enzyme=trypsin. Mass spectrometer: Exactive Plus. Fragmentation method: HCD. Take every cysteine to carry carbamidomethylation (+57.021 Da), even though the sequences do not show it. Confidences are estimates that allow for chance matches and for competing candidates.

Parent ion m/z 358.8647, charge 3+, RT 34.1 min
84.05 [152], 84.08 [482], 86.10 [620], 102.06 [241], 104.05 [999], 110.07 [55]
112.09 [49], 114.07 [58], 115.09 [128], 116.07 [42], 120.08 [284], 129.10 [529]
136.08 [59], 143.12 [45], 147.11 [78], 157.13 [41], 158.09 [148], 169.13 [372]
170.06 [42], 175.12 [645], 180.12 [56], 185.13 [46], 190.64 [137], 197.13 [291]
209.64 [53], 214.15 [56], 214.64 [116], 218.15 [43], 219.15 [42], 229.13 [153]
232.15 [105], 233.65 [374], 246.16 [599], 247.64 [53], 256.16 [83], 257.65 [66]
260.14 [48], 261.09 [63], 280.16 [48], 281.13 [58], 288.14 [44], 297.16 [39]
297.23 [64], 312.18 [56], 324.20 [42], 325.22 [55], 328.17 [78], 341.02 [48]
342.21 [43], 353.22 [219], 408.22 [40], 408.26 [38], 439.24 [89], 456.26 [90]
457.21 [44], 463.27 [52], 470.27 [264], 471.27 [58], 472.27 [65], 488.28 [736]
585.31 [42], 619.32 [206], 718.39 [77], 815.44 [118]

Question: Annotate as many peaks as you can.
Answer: Imm-M (104.05) | y4 (488.28) | y1 (175.12) | Imm-L/I (86.10) | y2 (246.16) | Imm-K-17 (84.08) | internal PV-28 (169.13) | internal PV (197.13) | y4-18 (470.27) | Imm-E (102.06) | y5 (619.32) | y2-17 (229.13) | Imm-E-18 (84.05) | y1-17 (158.09) | y7 (815.44) | b4 (456.26) | b4-17 (439.24) | internal PVM (328.17) | y6 (718.39) | y8^2 (472.27) | internal ME (261.09) | y3^2 (180.12) | internal KPV (325.22) | y8-18^2 (463.27) | Imm-R-17 (112.09) | b2 (260.14) | internal LA (185.13) | internal PVME (457.21) | y3-17 (342.21) | internal LA-28 (157.13) | y7^2 (408.22)

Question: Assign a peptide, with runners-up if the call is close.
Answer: MKPVMELAR - very strong

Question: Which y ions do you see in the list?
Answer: y1, y2, y3, y4, y5, y6, y7 and y8.

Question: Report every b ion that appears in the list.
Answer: b2 and b4.